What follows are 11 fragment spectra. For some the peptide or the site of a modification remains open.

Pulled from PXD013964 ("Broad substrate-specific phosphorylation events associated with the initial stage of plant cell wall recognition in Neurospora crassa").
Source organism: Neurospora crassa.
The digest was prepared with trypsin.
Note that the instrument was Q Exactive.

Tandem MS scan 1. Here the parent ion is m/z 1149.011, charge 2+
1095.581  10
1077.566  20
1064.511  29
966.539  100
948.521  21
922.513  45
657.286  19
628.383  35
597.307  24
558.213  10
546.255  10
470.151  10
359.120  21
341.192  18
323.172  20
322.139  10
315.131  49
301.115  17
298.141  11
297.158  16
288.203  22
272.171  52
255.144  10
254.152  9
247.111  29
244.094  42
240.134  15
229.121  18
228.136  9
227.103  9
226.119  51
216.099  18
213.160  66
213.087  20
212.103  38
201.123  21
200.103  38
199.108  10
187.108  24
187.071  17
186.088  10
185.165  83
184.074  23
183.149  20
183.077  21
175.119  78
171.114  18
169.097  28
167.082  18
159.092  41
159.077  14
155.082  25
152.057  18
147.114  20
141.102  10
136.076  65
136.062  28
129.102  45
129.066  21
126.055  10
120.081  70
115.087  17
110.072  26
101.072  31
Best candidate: AQDAGDVSDMLEPATS(ph)GPSVLR selected as M+1 (confidence 60%); else AQDAGDVSDMLEPAT(ph)SGPSVLR selected as M+1 (confidence 25%)
Peaks accounted for, assuming the first:
101.072 → imm Q
175.119 → y1
183.077 → b2-NH3
200.103 → b2
244.094 → internal-DAG
288.203 → y2
298.141 → internal-EPA
315.131 → b3
359.120 → internal-DAGD
558.213 → b6
628.383 → y6
657.286 → b7
966.539 → y10-H3PO4
1064.511 → y10
1095.581 → y11-H3PO4

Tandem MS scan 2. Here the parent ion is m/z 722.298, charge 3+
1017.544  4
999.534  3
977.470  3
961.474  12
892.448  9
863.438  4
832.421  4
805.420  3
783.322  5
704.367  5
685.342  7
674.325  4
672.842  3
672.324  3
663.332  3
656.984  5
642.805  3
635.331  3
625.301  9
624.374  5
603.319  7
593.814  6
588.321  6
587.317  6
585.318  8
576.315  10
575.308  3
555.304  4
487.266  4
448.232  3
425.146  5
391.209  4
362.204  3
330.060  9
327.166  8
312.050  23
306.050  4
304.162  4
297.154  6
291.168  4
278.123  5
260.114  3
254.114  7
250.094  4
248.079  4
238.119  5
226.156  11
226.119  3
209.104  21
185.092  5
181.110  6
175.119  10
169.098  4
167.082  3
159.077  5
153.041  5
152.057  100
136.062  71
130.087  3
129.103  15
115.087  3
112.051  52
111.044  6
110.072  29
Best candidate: HAS(ph)LGPGT(ph)PKS(ph)STTSGGVQR (confidence 90%)
Peaks accounted for:
110.072 → imm H
175.119 → y1
181.110 → a2
209.104 → b2
278.123 → b3-H3PO4
391.209 → b4-H3PO4
448.232 → b5-H3PO4
585.318 → y6-H2O
593.814 → y12-H3PO4²⁺
603.319 → y6
642.805 → y12²⁺
704.367 → y7
783.322 → b8-H3PO4
805.420 → y8
892.448 → y9
961.474 → y10-H3PO4

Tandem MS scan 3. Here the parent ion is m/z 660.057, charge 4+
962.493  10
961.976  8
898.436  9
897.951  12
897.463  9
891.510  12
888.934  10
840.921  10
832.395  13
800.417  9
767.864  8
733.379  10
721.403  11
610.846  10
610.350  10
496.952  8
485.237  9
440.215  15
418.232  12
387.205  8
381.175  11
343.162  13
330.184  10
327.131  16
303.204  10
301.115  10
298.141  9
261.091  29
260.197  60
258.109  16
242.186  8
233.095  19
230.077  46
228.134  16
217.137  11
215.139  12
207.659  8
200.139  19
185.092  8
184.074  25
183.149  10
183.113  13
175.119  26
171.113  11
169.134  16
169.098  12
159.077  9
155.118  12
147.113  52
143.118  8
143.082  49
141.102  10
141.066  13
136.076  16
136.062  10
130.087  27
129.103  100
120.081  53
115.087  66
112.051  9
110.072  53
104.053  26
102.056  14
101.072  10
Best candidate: AADNLMELNTPRTSGEHS(ph)KEDIK selected as M+1 (confidence 35%); else AADNLMELNTPRTS(ph)GEHSKEDIK selected as M+1 (confidence 25%); else AADNLMELNT(ph)PRTSGEHSKEDIK selected as M+1 (confidence 15%); else AADNLMELNTPRT(ph)SGEHSKEDIK selected as M+1 (confidence 15%)
Peaks accounted for, assuming the first:
102.056 → imm E
104.053 → imm M
110.072 → imm H
115.087 → a2
129.103 → y1-H2O
130.087 → y1-NH3
143.082 → b2
147.113 → y1
242.186 → y2-H2O
258.109 → b3
260.197 → y2
301.115 → internal-ADN
343.162 → internal-DNL
485.237 → b5
733.379 → y13-H3PO4²⁺
840.921 → y15-H3PO4²⁺
897.463 → y16-H3PO4²⁺
961.976 → y17-H3PO4²⁺

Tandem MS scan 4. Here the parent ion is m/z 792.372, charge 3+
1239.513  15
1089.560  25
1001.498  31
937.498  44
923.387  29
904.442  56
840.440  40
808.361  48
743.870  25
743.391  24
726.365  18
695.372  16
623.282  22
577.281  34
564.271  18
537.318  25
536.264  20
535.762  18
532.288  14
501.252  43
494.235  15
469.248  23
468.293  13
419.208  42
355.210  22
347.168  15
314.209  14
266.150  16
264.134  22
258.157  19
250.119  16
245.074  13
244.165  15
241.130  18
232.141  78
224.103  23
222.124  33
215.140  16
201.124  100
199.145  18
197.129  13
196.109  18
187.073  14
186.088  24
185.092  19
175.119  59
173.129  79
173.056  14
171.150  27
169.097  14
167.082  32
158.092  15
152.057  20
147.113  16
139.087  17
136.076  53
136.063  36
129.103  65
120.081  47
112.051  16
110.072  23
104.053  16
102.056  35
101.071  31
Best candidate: FPEAEAGAGLS(ph)PRPASSHGRGSR selected as M+1 (confidence 15%); else FPEAEAGAGLSPRPAS(ph)SHGRGSR selected as M+1 (confidence 10%); else FPEAEAGAGLSPRPASS(ph)HGRGSR selected as M+1 (confidence 10%); else FPEAEAGAGLSPRPASSHGRGS(ph)R selected as M+1 (confidence 10%)
Peaks accounted for, assuming the first:
102.056 → imm E
110.072 → imm H
120.081 → imm F
158.092 → y1-NH3
175.119 → y1
532.288 → y5

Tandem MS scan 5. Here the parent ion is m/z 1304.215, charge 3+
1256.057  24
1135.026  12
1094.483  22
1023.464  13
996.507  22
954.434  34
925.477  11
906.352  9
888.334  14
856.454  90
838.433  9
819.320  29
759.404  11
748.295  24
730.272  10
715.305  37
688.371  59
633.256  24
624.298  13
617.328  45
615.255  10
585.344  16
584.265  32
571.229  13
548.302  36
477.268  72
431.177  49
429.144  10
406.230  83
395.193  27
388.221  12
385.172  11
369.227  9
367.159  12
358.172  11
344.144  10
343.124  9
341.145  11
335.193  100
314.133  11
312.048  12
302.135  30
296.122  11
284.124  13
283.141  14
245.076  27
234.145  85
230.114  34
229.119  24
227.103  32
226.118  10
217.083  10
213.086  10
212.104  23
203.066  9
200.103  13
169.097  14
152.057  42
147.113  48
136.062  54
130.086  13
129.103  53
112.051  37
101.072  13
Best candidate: SDVEMADASAAQTPAPESAAQTQQTDDAS(ph)PAAS(ph)AAATSK selected as M+2 (confidence 85%); else SDVEMADASAAQT(ph)PAPESAAQTQQTDDASPAAS(ph)AAATSK selected as M+2 (confidence 10%)
Peaks accounted for, assuming the first:
101.072 → imm Q
129.103 → y1-H2O
130.086 → y1-NH3
147.113 → y1
169.097 → internal-PA
200.103 → internal-AQ
203.066 → b2
212.104 → internal-QT-H2O
217.083 → internal-ES
227.103 → internal-PE
229.119 → internal-VE
230.114 → internal-QT
234.145 → y2
284.124 → b3-H2O
296.122 → internal-PES-H2O
302.135 → b3
314.133 → internal-PES
335.193 → y3
344.144 → internal-DVE
358.172 → internal-QTQ
385.172 → internal-APES
388.221 → y4-H2O
395.193 → internal-PAPE
406.230 → y4
431.177 → b4
477.268 → y5
548.302 → y6
584.265 → internal-PESAAQ
617.328 → y7-H3PO4
633.256 → b6
715.305 → y7
730.272 → b7-H2O
759.404 → y9-H3PO4
819.320 → b8
856.454 → y10-H3PO4
888.334 → b9-H2O
906.352 → b9
954.434 → y10
1094.483 → y12-H3PO4

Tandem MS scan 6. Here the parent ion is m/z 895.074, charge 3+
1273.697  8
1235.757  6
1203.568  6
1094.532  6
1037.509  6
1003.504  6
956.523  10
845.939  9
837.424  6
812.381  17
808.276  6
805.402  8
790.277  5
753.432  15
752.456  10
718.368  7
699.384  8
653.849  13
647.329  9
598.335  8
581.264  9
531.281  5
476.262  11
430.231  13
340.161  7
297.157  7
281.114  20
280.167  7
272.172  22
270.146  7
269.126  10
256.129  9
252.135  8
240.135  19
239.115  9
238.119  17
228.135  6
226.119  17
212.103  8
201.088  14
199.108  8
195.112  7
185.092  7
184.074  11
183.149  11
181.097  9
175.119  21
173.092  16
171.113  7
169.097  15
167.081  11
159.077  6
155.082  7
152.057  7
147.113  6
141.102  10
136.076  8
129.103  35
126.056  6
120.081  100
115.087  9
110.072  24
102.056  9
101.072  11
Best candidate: HTS(ph)LSDSPPVPNGAFGPQPGHQMSR selected as M+2 (confidence 30%); else HTSLS(ph)DSPPVPNGAFGPQPGHQMSR selected as M+2 (confidence 30%); else HTSLSDS(ph)PPVPNGAFGPQPGHQMSR selected as M+2 (confidence 20%)
Peaks accounted for, assuming the first:
101.072 → imm Q
110.072 → imm H
120.081 → imm F
175.119 → y1
239.115 → b2
269.126 → internal-PNG
340.161 → internal-PNGA
790.277 → b7-H2O
808.276 → b7
812.381 → y7
1003.504 → b10-H3PO4
1037.509 → y9
1094.532 → y10

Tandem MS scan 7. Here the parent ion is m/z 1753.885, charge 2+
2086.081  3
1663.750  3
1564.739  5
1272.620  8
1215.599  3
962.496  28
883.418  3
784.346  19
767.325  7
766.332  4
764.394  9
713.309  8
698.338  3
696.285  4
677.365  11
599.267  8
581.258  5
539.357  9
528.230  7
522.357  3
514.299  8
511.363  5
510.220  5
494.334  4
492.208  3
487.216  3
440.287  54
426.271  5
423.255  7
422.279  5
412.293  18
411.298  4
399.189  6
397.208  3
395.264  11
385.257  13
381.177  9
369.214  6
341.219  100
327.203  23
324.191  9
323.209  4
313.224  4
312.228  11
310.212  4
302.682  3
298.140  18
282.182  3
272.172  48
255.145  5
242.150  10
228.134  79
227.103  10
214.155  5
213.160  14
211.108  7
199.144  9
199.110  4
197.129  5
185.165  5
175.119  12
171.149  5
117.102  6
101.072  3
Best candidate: VQLVVPEATEANAPVLLVYEGPSS(ph)PTSYEIPR selected as M+1 (confidence 75%); else VQLVVPEATEANAPVLLVYEGPS(ph)SPTSYEIPR selected as M+1 (confidence 15%)
Peaks accounted for, assuming the first:
101.072 → imm Q
171.149 → internal-VV-CO
175.119 → y1
185.165 → internal-LV-CO
197.129 → internal-VP
199.110 → internal-PT
199.144 → internal-VV
211.108 → b2-NH3
213.160 → internal-LV
214.155 → internal-QL-CO
227.103 → internal-PE
228.134 → b2
242.150 → internal-QL
255.145 → y2-NH3
272.172 → y2
298.140 → internal-PEA
310.212 → internal-PVL
312.228 → internal-LVV
313.224 → a3
323.209 → b3-H2O
324.191 → b3-NH3
341.219 → b3
385.257 → y3
397.208 → internal-VPEA
399.189 → internal-PEAT
412.293 → a4
422.279 → b4-H2O
440.287 → b4
511.363 → a5
514.299 → y4
528.230 → internal-PEATE
539.357 → b5
599.267 → internal-PEATEA
677.365 → y5
764.394 → y6
962.496 → y8
1215.599 → y11-H3PO4
1272.620 → y12-H3PO4
1564.739 → y14-H3PO4
2086.081 → y19-H3PO4

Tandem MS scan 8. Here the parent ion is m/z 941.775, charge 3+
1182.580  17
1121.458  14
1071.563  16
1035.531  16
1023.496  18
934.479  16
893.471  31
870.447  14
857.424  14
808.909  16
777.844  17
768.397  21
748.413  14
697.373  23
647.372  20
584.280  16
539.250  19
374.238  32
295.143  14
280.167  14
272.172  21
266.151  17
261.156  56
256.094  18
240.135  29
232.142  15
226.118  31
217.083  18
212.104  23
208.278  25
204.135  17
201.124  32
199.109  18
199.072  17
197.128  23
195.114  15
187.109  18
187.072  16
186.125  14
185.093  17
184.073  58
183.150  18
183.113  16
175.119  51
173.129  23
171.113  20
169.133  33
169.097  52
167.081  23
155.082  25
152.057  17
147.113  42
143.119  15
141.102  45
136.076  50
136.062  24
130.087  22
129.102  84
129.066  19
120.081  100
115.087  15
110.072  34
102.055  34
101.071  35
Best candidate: GRATES(ph)IAGESVANSEFTDATSSVIGGK selected as M+2 (confidence 60%); else GRAT(ph)ESIAGESVANSEFTDATSSVIGGK selected as M+2 (confidence 25%)
Peaks accounted for, assuming the first:
102.055 → imm E
120.081 → imm F
129.102 → y1-H2O
130.087 → y1-NH3
147.113 → y1
186.125 → y2-H2O
187.109 → y2-NH3
204.135 → y2
261.156 → y3
374.238 → y4
584.280 → b6-H3PO4
647.372 → y7
697.373 → b7-H3PO4
748.413 → y8
768.397 → b8-H3PO4
934.479 → y10
1035.531 → y11
1121.458 → b11-H2O
1182.580 → y12

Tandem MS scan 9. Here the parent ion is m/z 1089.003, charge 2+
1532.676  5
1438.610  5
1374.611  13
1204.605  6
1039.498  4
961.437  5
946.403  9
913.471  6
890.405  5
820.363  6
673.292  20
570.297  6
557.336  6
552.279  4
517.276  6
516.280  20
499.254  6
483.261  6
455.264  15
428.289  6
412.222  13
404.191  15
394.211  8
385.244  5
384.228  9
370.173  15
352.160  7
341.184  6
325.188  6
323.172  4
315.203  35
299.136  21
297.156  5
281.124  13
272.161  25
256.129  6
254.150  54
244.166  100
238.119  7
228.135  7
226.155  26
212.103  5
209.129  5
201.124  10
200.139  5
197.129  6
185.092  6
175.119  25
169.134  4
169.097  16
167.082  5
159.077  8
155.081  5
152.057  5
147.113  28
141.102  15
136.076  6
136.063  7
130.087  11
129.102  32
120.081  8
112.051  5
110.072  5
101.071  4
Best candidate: ASILSADTDGPHS(ph)ASEEIAPK selected as M+1 (confidence 55%); else ASILSADTDGPHSAS(ph)EEIAPK selected as M+1 (confidence 35%)
Peaks accounted for, assuming the first:
110.072 → imm H
129.102 → y1-H2O
130.087 → y1-NH3
147.113 → y1
159.077 → b2
226.155 → y2-H2O
244.166 → y2
254.150 → b3-H2O
272.161 → b3
315.203 → y3
385.244 → b4
428.289 → y4
557.336 → y5
913.471 → y9-H3PO4
1039.498 → precursor-H3PO4²⁺
1204.605 → y12-H3PO4

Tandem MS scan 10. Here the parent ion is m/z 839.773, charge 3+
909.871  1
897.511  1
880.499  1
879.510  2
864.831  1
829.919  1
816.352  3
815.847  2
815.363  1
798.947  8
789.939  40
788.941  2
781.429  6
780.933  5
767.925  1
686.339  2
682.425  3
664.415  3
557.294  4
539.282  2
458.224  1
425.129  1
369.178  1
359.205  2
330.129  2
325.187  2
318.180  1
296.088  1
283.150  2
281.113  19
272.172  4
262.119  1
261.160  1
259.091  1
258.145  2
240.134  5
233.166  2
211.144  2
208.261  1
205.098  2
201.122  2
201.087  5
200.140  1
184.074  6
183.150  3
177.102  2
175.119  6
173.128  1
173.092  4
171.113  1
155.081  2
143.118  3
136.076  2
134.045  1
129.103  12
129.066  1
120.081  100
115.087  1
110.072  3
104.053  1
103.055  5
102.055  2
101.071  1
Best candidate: KKEDSISLNS(ph)PLNISQPLISPR selected as M+1 (confidence 40%); else KKEDSISLNSPLNIS(ph)QPLISPR selected as M+1 (confidence 15%); else KKEDSIS(ph)LNSPLNISQPLISPR selected as M+1 (confidence 5%); else KKEDS(ph)ISLNSPLNISQPLISPR selected as M+1 (confidence 5%)
Peaks accounted for, assuming the first:
101.071 → imm Q
102.055 → imm E
129.103 → b2²⁺
175.119 → y1
272.172 → y2
359.205 → y3
664.415 → y6-H2O
682.425 → y6
879.510 → y8-H2O
880.499 → y8-NH3
897.511 → y8

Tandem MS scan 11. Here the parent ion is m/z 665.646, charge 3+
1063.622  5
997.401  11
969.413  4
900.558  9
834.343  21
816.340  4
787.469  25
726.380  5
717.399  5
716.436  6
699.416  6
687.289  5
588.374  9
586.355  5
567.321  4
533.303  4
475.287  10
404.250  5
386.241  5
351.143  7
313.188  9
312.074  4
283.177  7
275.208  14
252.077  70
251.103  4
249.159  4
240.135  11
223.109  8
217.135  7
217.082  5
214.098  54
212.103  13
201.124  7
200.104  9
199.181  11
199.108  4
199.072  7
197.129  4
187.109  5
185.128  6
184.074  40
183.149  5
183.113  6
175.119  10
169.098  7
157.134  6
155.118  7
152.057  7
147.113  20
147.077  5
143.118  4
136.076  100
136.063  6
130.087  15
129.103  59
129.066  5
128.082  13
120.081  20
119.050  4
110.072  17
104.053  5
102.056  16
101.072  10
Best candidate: no confident match